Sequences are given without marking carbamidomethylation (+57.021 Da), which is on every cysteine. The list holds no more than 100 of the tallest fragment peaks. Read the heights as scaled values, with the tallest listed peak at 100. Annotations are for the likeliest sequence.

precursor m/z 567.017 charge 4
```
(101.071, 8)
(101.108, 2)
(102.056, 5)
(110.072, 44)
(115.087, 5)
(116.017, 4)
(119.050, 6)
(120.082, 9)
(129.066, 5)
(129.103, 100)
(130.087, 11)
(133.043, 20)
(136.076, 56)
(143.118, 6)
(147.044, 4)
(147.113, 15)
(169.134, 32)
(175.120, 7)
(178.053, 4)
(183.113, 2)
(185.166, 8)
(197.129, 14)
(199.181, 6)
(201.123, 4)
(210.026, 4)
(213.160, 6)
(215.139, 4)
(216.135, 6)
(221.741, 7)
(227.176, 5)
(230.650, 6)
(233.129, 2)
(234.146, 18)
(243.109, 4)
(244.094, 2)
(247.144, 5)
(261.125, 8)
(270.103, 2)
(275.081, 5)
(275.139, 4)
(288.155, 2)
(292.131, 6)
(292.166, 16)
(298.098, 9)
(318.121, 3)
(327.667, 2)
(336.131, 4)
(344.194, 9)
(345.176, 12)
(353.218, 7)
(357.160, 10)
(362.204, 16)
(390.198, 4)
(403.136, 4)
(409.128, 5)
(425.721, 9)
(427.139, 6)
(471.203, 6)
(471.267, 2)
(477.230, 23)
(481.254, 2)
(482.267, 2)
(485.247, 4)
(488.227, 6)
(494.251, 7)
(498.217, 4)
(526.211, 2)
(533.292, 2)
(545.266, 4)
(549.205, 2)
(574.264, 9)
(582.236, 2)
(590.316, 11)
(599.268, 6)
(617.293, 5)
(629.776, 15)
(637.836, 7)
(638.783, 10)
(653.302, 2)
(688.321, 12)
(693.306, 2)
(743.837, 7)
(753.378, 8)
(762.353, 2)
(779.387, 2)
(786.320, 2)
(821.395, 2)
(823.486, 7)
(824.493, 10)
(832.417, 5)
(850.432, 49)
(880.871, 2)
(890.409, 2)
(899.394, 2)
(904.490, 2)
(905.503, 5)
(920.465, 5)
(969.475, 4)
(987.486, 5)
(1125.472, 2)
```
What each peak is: 147.113 [y1]; 234.146 [y2]; 362.204 [y3]; 477.230 [y4]; 590.316 [y5]; 753.378 [y6]; 850.432 [y7]; 425.721 [y7++]; 987.486 [y8]; 494.251 [y8++]; 574.264 [y9++]; 638.783 [y10++]; 688.321 [y11++]; 292.166 [b2]; 762.353 [b6]; 890.409 [b7]; 129.103 [y1-H2O]; 130.087 [y1-NH3]; 216.135 [y2-H2O]; 344.194 [y3-H2O]; 345.176 [y3-NH3]; 832.417 [y7-H2O]; 969.475 [y8-H2O]; 485.247 [y8-H2O++]; 629.776 [y10-H2O++]; 743.837 [y12-NH3++]; 880.871 [y14-NH3++]; 275.139 [b2-NH3]; 471.267 [b4-NH3]; 169.134 [internal PV-CO]; 197.129 [internal PV]; 233.129 [internal PY-CO]; 243.109 [internal NQ]; 244.094 [internal N(+0.98)Q]; 261.125 [internal PY]; 270.103 [internal CH-CO]; 275.081 [internal CN]; 298.098 [internal CH]; 357.160 [internal PVC]; 409.128 [internal ECH-H2O]; 427.139 [internal ECH]; 471.203 [internal PVCN]; 526.211 [internal VECH]; 617.293 [internal PYLN(+0.98)Q]; 101.071 [Q immonium]; 101.108 [K immonium]; 102.056 [E immonium]; 110.072 [H immonium]; 133.043 [C(cam) immonium]; 136.076 [Y immonium]
Hits:
* YKPVCNQVECHPYLN(+0.98)QSK, probability 0.98
Modifications: deamidation on N15
Chemical formula: C98H149N27O31S2
Theoretical neutral mass: 2264.0354 Da
Share of listed intensity explained: 74%
Protein match: Aldo-keto reductase family 1 member C4 (AKR1C4, P17516)
Location: 184-201
Precursor neutral mass: 2264.039 Da

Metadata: Origin (species): Homo sapiens. The sample: material: liver tissue; method: LC-MS/MS, Q Exactive HF. Proteolysis was carried out with trypsin. Fragmentation method: HCD.